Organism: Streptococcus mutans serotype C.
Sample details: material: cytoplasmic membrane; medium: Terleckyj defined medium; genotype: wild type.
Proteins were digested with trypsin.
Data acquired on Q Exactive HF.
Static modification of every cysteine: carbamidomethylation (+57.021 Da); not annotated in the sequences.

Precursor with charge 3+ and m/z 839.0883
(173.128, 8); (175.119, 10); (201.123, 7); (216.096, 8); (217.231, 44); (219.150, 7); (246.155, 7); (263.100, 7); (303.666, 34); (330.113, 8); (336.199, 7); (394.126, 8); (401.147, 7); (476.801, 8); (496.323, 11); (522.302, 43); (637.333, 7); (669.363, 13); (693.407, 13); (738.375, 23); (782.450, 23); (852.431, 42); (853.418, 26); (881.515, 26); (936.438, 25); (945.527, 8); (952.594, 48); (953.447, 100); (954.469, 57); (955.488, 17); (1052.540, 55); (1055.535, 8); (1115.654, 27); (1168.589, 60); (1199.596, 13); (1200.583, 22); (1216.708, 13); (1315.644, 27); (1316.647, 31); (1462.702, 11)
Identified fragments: 1168.589 b11+; 1052.540 y9+; 522.302 y4+; 852.431 y7+; 1316.647 b12+ 13C; 1315.644 b12+; 881.515 b8+; 936.438 y8-NH3+; 782.450 b7+; 738.375 y6+; 1199.596 y10+; 669.363 b6+; 175.119 y1+; 173.128 int(VT-CO); 216.096 int(TN); 637.333 y5+; 246.155 y2+; 201.123 int(VT); 263.100 int(DF)
Possible peptides:
#1 LGDRVQLVGDDFFVTNTDYLAR at M+1 | medium